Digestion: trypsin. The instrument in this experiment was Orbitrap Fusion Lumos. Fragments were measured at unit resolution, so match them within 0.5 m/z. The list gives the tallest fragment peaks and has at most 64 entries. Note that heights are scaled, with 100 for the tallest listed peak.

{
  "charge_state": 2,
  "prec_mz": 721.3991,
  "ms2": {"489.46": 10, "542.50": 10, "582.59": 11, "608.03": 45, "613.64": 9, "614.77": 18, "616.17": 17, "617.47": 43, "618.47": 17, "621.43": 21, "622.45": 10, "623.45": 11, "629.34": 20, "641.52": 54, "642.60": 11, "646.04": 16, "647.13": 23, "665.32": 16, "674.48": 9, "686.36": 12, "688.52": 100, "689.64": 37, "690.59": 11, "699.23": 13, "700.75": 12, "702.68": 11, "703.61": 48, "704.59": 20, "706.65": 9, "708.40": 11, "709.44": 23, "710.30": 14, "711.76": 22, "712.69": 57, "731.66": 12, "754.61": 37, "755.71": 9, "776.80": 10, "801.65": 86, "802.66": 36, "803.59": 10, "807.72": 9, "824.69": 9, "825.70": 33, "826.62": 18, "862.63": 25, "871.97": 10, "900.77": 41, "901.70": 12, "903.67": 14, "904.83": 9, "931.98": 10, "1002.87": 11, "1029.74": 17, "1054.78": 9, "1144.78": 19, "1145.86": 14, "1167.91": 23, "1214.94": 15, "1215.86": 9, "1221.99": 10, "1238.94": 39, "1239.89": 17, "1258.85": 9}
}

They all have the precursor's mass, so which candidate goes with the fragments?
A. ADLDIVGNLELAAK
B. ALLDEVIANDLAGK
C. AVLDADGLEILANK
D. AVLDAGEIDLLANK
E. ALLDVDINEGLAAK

Answer: B
Count of matched b and y ions: 1 for A, 15 for B, 3 for C, 1 for D and 5 for E.

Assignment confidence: 99%
Peak labels:
  542.50 b5
  617.47 y6
  618.47 y6 M+1
  623.45 b6-H2O
  641.52 b6
  642.60 b6 M+1
  688.52 y7
  689.64 y7 M+1
  712.69 precursor-H2O++
  754.61 b7
  755.71 b7 M+1
  801.65 y8
  802.66 y8 M+1
  807.72 b8-H2O
  825.70 b8
  826.62 b8 M+1
  900.77 y9
  901.70 y9 M+1
  1029.74 y10
  1054.78 b10
  1144.78 y11
  1145.86 y11 M+1
  1167.91 b11
  1238.94 b12
  1239.89 b12 M+1